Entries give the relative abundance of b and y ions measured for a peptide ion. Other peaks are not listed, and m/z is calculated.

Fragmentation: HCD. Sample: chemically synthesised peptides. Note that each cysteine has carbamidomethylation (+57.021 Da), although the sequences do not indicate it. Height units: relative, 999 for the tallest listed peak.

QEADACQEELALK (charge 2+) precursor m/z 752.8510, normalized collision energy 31
147.113 591 y1
258.108 999 b2
260.197 387 y2
329.146 200 b3
331.234 392 y3
444.173 793 b4
444.318 189 y4
573.361 156 y5
702.403 232 y6
830.462 263 y7
990.492 447 y8
1061.530 317 y9
1176.557 270 y10
1247.594 343 y11

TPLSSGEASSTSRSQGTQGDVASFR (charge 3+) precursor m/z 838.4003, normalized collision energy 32
175.119 115 y1
199.108 246 b2
312.192 181 b3
399.224 107 b4
579.325 284 y5
743.357 30 b8
748.366 45 y14^2+
751.373 49 y7
842.406 110 y16^2+
885.922 289 y17^2+
921.440 396 y18^2+
967.938 42 b20^2+
985.962 117 y19^2+
1014.472 389 y20^2+
1037.501 68 y10
1057.989 568 y21^2+
1101.505 999 y22^2+
1158.047 477 y23^2+
1206.573 44 y24^2+
1252.592 39 y12
1348.634 30 b14

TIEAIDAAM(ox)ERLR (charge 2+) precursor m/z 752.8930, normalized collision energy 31
175.119 210 y1
215.139 273 b2
288.203 69 y2
344.182 200 b3
415.219 288 b4
431.732 999 y7^2+
444.304 140 y3
489.245 41 y8^2+
528.303 72 b5
545.787 18 y9^2+
573.347 31 y4
581.306 197 y10^2+
643.330 121 b6
645.827 111 y11^2+
702.369 31 y12^2+
714.367 24 b7
791.419 24 y6
862.456 104 y7
977.483 65 y8
1090.567 23 y9
1161.604 25 y10
1217.583 20 b11
1290.647 34 y11
1330.667 31 b12

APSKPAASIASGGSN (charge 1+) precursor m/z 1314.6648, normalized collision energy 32
169.097 267 b2
256.129 128 b3
384.224 413 b4
421.168 106 y5
481.277 96 b5
492.205 140 y6
552.314 323 b6
623.351 499 b7
710.383 354 b8
823.467 428 b9
894.504 414 b10
931.448 999 y11
981.536 217 b11
1038.558 118 b12
1059.543 205 y12
1095.579 108 b13
1146.575 142 y13
1182.611 123 b14
1243.628 195 y14

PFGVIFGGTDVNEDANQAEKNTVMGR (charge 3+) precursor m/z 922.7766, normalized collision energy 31
175.119 93 y1
232.140 172 y2
245.128 333 b2
302.150 865 b3
363.181 229 y3
401.218 999 b4
403.221 51 y7^2+
462.249 100 y4
514.302 318 b5
563.297 136 y5
624.312 35 y11^2+
659.830 77 y12^2+
661.371 145 b6
677.340 232 y6
717.344 40 y13^2+
781.865 37 y14^2+
805.435 207 y7
838.886 117 y15^2+
888.421 218 y16^2+
934.477 176 y8
945.934 83 y17^2+
991.488 74 b10
996.458 88 y18^2+
1005.515 212 y9
1024.969 147 y19^2+
1045.495 145 b20^2+
1053.479 516 y20^2+
1127.014 536 y21^2+
1133.573 114 y10
1183.556 344 y22^2+
1233.090 43 y23^2+
1247.616 134 y11
1261.601 157 y24^2+
1318.653 170 y12
1433.680 114 y13
1562.723 56 y14
1676.766 103 y15

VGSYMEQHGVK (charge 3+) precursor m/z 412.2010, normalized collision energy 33
147.113 999 y1
157.097 367 b2
244.129 42 b3
246.181 173 y2
303.203 393 y3
414.705 246 y7^2+
440.262 490 y4
466.700 62 b8^2+
496.237 212 y8^2+
539.753 101 y9^2+
568.320 149 y5
697.363 652 y6
828.403 733 y7
932.393 113 b8
991.467 102 y8

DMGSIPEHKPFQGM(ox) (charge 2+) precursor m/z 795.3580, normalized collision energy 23
166.053 68 y1
223.075 67 y2
247.075 56 b2
304.096 98 b3
391.128 326 b4
504.212 167 b5
543.755 524 y9^2+
595.254 158 y5
600.298 189 y10^2+
643.814 69 y11^2+
672.324 180 y12^2+
684.324 54 b12^2+
723.349 144 y6
737.844 379 y13^2+
860.408 133 y7
867.367 70 b8
995.461 145 b9
1086.504 999 y9

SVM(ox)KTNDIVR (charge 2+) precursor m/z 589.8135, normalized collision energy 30
175.119 133 y1
187.108 237 b2
274.187 61 y2
334.143 157 b3
387.271 232 y3
423.246 64 y7^2+
462.238 16 b4
496.763 999 y8^2+
502.298 48 y4
546.298 118 y9^2+
563.286 45 b5
616.341 216 y5
717.389 777 y6
792.356 69 b7
845.484 572 y7
905.440 14 b8
992.519 210 y8
1004.508 18 b9